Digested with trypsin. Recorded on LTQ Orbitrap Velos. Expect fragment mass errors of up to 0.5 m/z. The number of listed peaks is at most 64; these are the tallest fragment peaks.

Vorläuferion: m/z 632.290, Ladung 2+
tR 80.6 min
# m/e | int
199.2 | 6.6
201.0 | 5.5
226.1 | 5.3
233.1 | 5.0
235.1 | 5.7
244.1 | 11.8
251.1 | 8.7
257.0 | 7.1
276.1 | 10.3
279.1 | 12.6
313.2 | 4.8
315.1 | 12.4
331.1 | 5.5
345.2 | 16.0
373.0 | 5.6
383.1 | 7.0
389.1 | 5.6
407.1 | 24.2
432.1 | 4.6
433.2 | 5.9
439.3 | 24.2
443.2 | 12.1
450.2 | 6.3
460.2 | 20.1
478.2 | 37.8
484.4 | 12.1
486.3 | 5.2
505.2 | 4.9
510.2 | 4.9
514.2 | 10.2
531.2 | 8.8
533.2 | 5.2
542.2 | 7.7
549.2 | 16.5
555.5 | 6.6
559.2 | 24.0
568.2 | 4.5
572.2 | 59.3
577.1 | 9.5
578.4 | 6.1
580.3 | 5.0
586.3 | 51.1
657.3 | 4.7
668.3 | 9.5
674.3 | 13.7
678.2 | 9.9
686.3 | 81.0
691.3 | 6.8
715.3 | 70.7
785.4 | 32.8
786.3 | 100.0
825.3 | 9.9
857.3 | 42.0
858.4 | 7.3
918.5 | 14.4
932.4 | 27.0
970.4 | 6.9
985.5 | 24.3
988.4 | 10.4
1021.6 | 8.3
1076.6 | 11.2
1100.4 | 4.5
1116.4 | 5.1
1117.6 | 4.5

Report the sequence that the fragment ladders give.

The precursor sits at m/z 632.290 with charge 2+, so the neutral mass is 1262.565 Da.

y ions: C-terminus first, starting mass water plus a proton (19.018):
y2 276.1: +257.1 = a gap that may be A + W, or C(+57.02) + P, or E + K/Q, or R + T (this step gives no order)
y3 439.3: +163.2 = Y
y4 586.3: +147.0 = F
y5 715.3: +129.0 = E
y6 786.3: +71.0 = A
y7 857.3: +71.0 = A
y8 985.5: +128.2 = K/Q
y9 1100.4: +114.9 = D
Gap from the last y ion to MH+: 163.2 = Y

b series, read from the N-terminus, beginning at a proton (1.007):
b2 279.1: +278.1 = a gap that may be D + Y, or F + M, or M + M(+15.99) (this step gives no order)
b3 407.1: +128.0 = K/Q
b4 478.2: +71.1 = A
b5 549.2: +71.0 = A
b6 678.2: +129.0 = E
b7 825.3: +147.1 = F
b8 988.4: +163.1 = Y
What is left from the last b ion to MH+ less water: 257.2 = a gap that may be A + W, or C(+57.02) + P, or E + K/Q, or R + T (this step gives no order)

Putting the steps together: YD(K/Q)AAEFY(257.1 Da). This is not a full sequence.

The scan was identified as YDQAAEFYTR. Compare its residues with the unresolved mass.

The gap of 257.1 is TR, calculated 257.149.
Whole peptide: calculated 1262.557 Da, measured 1262.565.

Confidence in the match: 99%
Marked peaks:
| m/z | ion |
|---|---|
| 251.1 | a2 |
| 276.1 | y2 |
| 279.1 | b2 |
| 389.1 | b3-H2O |
| 407.1 | b3 |
| 439.3 | y3 |
| 450.2 | a4 |
| 460.2 | b4-H2O |
| 478.2 | b4 |
| 484.4 | y8-H2O++ |
| 531.2 | b5-H2O |
| 549.2 | b5 |
| 568.2 | y4-H2O |
| 586.3 | y4 |
| 678.2 | b6 |
| 715.3 | y5 |
| 786.3 | y6 |
| 825.3 | b7 |
| 857.3 | y7 |
| 858.4 | y7 iso1 |
| 970.4 | b8-H2O |
| 985.5 | y8 |
| 988.4 | b8 |
| 1100.4 | y9 |